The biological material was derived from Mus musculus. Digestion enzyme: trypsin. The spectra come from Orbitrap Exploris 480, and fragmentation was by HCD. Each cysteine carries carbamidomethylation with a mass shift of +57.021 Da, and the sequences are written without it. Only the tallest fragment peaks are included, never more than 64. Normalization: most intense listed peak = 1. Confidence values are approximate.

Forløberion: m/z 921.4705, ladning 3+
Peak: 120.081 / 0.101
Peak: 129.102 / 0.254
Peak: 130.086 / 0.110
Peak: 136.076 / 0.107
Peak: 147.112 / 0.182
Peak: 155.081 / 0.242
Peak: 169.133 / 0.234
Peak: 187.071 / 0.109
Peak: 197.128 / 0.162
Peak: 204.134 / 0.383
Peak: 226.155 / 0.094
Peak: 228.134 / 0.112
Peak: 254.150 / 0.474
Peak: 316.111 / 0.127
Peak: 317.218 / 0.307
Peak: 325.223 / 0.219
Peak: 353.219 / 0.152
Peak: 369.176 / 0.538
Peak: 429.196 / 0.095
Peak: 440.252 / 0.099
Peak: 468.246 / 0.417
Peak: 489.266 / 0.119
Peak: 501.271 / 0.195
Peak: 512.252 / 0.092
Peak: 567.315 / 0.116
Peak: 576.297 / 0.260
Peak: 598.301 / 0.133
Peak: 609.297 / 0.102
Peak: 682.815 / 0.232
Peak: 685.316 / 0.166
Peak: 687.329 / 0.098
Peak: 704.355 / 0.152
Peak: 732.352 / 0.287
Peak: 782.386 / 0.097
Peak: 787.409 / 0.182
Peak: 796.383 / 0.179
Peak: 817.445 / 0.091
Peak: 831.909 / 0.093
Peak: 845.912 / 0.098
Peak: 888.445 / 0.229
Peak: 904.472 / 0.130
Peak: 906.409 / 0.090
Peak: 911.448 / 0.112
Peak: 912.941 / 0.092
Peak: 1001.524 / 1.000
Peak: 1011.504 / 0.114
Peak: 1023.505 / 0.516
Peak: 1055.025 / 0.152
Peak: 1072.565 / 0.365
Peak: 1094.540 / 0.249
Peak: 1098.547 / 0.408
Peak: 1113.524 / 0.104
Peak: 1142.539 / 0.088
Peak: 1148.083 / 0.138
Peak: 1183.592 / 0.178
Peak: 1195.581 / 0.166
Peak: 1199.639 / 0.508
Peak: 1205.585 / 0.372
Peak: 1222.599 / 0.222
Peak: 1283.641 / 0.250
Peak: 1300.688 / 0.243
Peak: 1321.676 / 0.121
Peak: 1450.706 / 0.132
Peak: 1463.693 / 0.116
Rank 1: VPGVDVSSSLGAGSVEVQAPSLQSGDIGK and a sodium ion in place of a proton (+21.982 Da), position not fixed by the fragments
P(correct): 90%
Measured neutral mass: 2761.390 Da
Peak identities: {"1001.524": "y10", "369.176": "int. PGVD", "254.150": "b3", "468.246": "b5", "1098.547": "y23^2", "204.134": "y2", "1205.585": "y25^2", "1072.565": "y11", "317.218": "y3", "576.297": "y6", "129.102": "y1-H2O", "1283.641": "y27^2", "155.081": "int. PG", "169.133": "a2", "888.445": "y28^3", "325.223": "a4", "501.271": "y10^2", "147.112": "y1", "1183.592": "y12-NH3", "1195.581": "b14-H2O", "197.128": "b2", "1055.025": "y22^2", "353.219": "b4", "704.355": "y7", "1148.083": "y24^2", "1450.706": "y14", "904.472": "y9", "489.266": "y5", "567.315": "b6", "1463.693": "b16", "1011.504": "y21^2", "228.134": "int. VQ", "911.448": "y19^2", "130.086": "y1-NH3", "440.252": "a5", "687.329": "y7-NH3", "226.155": "a3", "817.445": "y8"}